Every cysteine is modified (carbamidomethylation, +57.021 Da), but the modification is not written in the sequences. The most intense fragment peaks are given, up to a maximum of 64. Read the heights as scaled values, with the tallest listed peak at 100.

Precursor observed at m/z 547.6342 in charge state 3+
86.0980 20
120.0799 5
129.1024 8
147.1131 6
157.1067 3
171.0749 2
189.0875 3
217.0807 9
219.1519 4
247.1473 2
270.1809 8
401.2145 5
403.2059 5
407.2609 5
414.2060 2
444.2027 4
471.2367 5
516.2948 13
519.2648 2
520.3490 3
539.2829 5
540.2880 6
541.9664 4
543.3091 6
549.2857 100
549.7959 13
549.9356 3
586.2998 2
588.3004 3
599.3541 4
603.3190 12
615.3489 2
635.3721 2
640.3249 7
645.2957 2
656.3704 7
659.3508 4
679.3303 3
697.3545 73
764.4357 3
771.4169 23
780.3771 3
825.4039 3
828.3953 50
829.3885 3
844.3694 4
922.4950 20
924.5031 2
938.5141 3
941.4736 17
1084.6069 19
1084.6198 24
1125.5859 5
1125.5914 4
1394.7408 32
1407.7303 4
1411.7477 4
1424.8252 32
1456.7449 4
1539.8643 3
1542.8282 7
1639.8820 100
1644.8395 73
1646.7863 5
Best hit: TDLNIPQSQRDLIK
P(correct): 45%
Could also be: TDLNLPQSQRDLIK, probability 45%
I/L variants: identical fragment masses.
Measured neutral mass: 1639.881 Da
Labelled peaks, assuming the first:
y_12: 1424.8252
imm(L/I): 86.0980
y_9: 1084.6069
b_2: 217.0807
y_1-H2O: 129.1024
y_11++: 656.3704
y_1: 147.1131
b_5-H2O: 539.2829
parent-NH3+++: 541.9664
y_10++: 599.3541
b_4: 444.2027
a_2: 189.0875
y_13: 1539.8643

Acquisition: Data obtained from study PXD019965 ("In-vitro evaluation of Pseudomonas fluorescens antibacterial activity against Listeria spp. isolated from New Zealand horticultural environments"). Sampled organism(s): Pseudomonas fluorescens. Sample details: material: cells; medium: BHI broth; time: 24 h growth; extract: whole-cell lysate, tryptic digest. The peptides result from digestion with trypsin. Acquisition instrument: TripleTOF 6600.